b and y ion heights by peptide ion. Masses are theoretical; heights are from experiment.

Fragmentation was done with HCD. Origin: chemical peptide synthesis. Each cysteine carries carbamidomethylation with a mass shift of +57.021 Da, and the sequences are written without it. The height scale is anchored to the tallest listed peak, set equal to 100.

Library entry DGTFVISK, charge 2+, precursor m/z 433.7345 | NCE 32
BEGIN PEAKS
- 751.435 (2) y7
- 694.413 (8) y6
- 593.366 (42) y5
- 446.297 (48) y4
- 421.172 (2) b4
- 347.229 (61) y3
- 297.186 (4) y5++
- 274.103 (12) b3
- 234.145 (100) y2
- 173.056 (18) b2
- 147.113 (27) y1
END PEAKS

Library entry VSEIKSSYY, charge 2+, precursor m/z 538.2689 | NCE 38
BEGIN PEAKS
- 976.462 (25) y8
- 889.430 (12) y7
- 760.388 (28) y6
- 731.393 (8) b7
- 647.304 (70) y5
- 644.361 (5) b6
- 519.209 (3) y4
- 429.234 (6) b4
- 345.145 (18) y2
- 316.150 (24) b3
- 187.108 (49) b2
- 182.081 (100) y1
END PEAKS

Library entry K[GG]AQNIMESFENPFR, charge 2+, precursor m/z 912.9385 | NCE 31
BEGIN PEAKS
- 1582.732 (11) y13
- 1511.695 (26) y12
- 1406.637 (3) b11
- 1383.636 (33) y11
- 1292.594 (2) b10
- 1269.593 (30) y10
- 1163.551 (2) b9
- 1156.509 (100) y9
- 1025.469 (45) y8
- 1016.483 (2) b8
- 929.451 (6) b7
- 896.426 (48) y7
- 809.394 (16) y6
- 800.408 (11) b6
- 669.368 (30) b5
- 662.326 (11) y5
- 556.284 (12) b4
- 533.283 (27) y4
- 442.241 (40) b3
- 419.240 (34) y3
- 322.187 (4) y2
- 314.182 (32) b2
- 175.119 (14) y1
END PEAKS

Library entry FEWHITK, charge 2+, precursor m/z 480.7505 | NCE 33
BEGIN PEAKS
- 813.425 (50) y6
- 713.341 (7) b5
- 684.383 (100) y5
- 600.257 (24) b4
- 498.303 (56) y4
- 463.198 (3) b3
- 407.216 (2) y6++
- 361.245 (41) y3
- 342.695 (10) y5++
- 277.118 (38) b2
- 249.655 (3) y4++
- 248.160 (41) y2
- 147.113 (41) y1
END PEAKS

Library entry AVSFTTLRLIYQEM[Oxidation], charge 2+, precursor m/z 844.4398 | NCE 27
BEGIN PEAKS
- 1522.826 (21) b13
- 1517.767 (12) y12
- 1430.735 (6) y11
- 1393.784 (38) b12
- 1283.666 (18) y10
- 1265.725 (47) b11
- 1182.619 (21) y9
- 1102.662 (100) b10
- 1081.571 (9) y8
- 989.578 (15) b9
- 968.487 (12) y7
- 876.494 (15) b8
- 586.218 (41) y4
- 423.154 (24) y3
- 295.096 (44) y2
- 258.145 (6) b3
- 171.113 (15) b2
- 166.053 (29) y1
END PEAKS

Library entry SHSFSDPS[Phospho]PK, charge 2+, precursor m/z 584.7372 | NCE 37
BEGIN PEAKS
- 944.376 (5) y8
- 710.276 (1) y6
- 661.258 (12) b6
- 546.231 (2) b5
- 508.217 (12) y4
- 459.199 (2) b4
- 312.130 (19) b3
- 244.166 (18) y2
- 225.098 (100) b2
- 147.113 (3) y1
END PEAKS

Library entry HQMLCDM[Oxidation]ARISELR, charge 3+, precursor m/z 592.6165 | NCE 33
BEGIN PEAKS
- 819.892 (40) y13++
- 801.365 (7) b13++
- 785.307 (11) b6
- 755.862 (67) y12++
- 744.823 (12) b12++
- 690.342 (22) y11++
- 670.280 (3) b5
- 633.800 (12) y10++
- 617.362 (14) y5
- 580.244 (1) b9++
- 553.785 (6) y9++
- 510.249 (7) b4
- 504.278 (11) y4
- 496.271 (22) y8++
- 422.754 (6) y7++
- 397.165 (12) b3
- 288.203 (100) y2
- 266.125 (67) b2
- 175.119 (33) y1
END PEAKS

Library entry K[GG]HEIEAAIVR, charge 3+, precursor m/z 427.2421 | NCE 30
BEGIN PEAKS
- 822.410 (7) b6
- 771.472 (19) y7
- 751.373 (13) b5
- 658.388 (41) y6
- 622.331 (13) b4
- 529.346 (95) y5
- 519.291 (37) y9++
- 509.247 (16) b3
- 458.309 (100) y4
- 387.271 (90) y3
- 380.204 (18) b2
- 376.190 (5) b5++
- 311.669 (4) b4++
- 274.187 (69) y2
- 229.658 (3) y4++
- 194.139 (8) y3++
- 175.119 (53) y1
END PEAKS